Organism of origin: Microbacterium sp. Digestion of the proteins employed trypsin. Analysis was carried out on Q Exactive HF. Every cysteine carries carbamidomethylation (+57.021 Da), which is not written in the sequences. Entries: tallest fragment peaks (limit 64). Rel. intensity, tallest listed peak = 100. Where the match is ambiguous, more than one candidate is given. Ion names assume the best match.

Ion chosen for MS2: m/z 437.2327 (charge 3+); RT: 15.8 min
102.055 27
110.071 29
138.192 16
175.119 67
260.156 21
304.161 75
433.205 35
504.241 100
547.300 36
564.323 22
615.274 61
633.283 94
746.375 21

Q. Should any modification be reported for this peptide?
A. No reportable modification.

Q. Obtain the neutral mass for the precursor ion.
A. It is 1308.676 Da, since (m/z − 1.00728) × 3 gives that value.

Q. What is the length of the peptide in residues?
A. Its length is 11 residues.

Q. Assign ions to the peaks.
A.
- 175.12: y1 +R
- 304.16: y2 +E
- 433.21: y3 +E
- 504.24: y4 +A
- 633.28: y5 +E
- 746.38: y6 +I
- 564.32: b5
- 615.27: y5-H2O
- 547.30: b5-NH3
- 102.06: imm E
- 110.07: imm H

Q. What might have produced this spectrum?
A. KVHAQIEAEER
ID confidence: 99%